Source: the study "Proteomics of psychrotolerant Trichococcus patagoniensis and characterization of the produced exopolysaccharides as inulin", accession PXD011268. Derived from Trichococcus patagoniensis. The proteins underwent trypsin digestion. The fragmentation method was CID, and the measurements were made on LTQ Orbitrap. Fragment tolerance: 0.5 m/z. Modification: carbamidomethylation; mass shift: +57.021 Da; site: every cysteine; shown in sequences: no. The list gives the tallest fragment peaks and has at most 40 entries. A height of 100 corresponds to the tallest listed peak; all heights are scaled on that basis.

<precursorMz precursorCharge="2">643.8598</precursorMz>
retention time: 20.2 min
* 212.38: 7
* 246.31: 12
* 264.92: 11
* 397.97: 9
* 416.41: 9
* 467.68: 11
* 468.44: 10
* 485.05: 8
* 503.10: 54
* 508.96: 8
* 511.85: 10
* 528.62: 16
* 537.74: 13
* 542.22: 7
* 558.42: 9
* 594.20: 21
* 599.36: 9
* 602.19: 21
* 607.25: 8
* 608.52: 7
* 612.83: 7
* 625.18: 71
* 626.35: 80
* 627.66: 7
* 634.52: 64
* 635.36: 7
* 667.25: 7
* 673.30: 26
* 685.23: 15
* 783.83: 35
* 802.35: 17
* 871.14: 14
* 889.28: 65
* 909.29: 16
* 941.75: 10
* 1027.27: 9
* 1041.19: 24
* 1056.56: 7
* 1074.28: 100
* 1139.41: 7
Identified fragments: 503.10 y5, 602.19 y6, 673.30 y7, 802.35 y8, 889.28 y9, 508.96 y10++, 1074.28 y11, 537.74 y11++, 594.20 y12++, 397.97 b4, 685.23 b7, 871.14 b9, 1041.19 b11, 1056.56 y11-H2O, 528.62 y11-H2O++, 667.25 b7-H2O, 634.52 prec-H2O++
Shortlist:
* VIGQSEAVSAVAR (0.99)
Modified residues: none
Molecular formula: C54H95N17O19
Cleavages seen: 10 of 12
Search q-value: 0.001
Residues whose order the peaks leave open: A10-V11, A12-R13